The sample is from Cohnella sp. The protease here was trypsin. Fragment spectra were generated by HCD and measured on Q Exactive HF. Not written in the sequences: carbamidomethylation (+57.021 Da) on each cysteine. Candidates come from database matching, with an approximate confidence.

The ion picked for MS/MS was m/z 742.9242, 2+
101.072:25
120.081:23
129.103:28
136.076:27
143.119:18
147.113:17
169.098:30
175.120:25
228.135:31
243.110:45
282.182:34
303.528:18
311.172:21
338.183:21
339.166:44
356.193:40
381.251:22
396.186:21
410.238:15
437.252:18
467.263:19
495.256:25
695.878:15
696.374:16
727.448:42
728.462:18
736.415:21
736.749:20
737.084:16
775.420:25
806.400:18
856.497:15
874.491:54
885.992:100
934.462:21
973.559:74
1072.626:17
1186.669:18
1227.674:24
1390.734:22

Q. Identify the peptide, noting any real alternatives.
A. GLGANVVVTEVDAIK (high, 99%)

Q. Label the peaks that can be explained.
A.
y1	147.113
y7	775.420
y8	874.491
y9	973.559
y10	1072.626
y11	1186.669
b3	228.135
y1-18	129.103
b5-17	396.186
b6-17	495.256
a2	143.119
internal GAN	243.110
internal LGAN	356.193

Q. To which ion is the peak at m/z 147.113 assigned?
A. m/z 147.113 is due to y1, that is, the last residue (K), charge 1+.

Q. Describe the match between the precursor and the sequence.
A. Calculated m/z 742.9196 implies an error of +6.2 ppm.

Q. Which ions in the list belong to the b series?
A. b3.